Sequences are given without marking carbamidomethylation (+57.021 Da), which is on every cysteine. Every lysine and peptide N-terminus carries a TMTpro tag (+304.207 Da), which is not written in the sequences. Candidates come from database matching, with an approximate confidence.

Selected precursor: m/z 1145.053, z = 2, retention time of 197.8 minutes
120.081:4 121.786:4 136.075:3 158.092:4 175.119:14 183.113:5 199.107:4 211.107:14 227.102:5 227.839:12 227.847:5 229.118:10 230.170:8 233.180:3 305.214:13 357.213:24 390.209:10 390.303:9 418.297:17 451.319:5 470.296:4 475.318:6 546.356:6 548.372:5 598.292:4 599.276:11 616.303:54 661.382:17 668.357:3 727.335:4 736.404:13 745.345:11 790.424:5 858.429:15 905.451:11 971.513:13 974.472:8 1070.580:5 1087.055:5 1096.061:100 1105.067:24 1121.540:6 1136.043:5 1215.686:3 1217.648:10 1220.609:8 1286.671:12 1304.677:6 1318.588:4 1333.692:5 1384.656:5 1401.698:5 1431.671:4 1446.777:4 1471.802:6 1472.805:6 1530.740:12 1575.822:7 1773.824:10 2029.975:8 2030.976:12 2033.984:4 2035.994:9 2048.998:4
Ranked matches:
  LGADEDS[Phospho]FVILEPETNR [0.99]
Molecular formula: C90[13C]7H155N22[15N]2O37P | Monoisotopic mass: 2288.0898 Da | Matched intensity: 68% | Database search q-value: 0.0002 | Observed mass: 2288.091 Da
Identified fragments: imm F at 120.081, y1-17 at 158.092, y1 at 175.119, EP-28 internal at 199.107, EP internal at 227.102, whole tag at 305.214, y3 at 390.209, a1 at 390.303, b1 at 418.297, b2 at 475.318, b3 at 546.356, y5-18 at 598.292, y5-17 at 599.276, y5 at 616.303, b4 at 661.382, y6-18 at 727.335, y6 at 745.345, b5 at 790.424, y7 at 858.429, b6 at 905.451, y8 at 971.513, b7-98 at 974.472, y9 at 1070.580, precursor-98(2+) at 1096.061, b8-98 at 1121.540, precursor-18(2+) at 1136.043, y10 at 1217.648, b9-98 at 1220.609, y11-98 at 1286.671, b9 at 1318.588, b10-98 at 1333.692, y11 at 1384.656, y12-98 at 1401.698, b10 at 1431.671, b11-98 at 1446.777, y13-98 at 1530.740, b12-98 at 1575.822, y16-98 at 1773.824

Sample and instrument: Sample source (organism): Homo sapiens. Proteins were subjected to digestion with trypsin. Acquired with HCD fragmentation.